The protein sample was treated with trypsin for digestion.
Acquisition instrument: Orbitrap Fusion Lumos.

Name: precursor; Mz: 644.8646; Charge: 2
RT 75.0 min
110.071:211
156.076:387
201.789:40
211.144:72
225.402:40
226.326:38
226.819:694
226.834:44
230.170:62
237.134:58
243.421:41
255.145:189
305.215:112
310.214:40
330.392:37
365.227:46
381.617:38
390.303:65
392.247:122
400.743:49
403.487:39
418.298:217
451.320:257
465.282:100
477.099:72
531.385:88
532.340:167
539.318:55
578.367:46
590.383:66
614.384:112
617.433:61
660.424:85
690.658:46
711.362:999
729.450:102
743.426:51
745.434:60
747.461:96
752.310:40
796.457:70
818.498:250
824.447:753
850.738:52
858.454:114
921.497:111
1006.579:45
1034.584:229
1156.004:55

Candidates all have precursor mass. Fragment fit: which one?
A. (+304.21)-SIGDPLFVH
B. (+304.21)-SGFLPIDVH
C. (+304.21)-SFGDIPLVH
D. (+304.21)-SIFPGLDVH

Option C, (+304.21)-SFGDIPLVH. b and y ions with a match: 4 for A, 4 for B, 10 for C and 4 for D.

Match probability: 99%
Assignments:
156.076	y1
255.145	y2
465.282	y4
578.367	y5
392.247	b1
539.318	b2
711.362	b4
824.447	b5
921.497	b6
1034.584	b7
237.134	y2-H2O
796.457	a5
211.144	IP internal
310.214	PLV internal
110.071	Imm-H
305.215	intact tag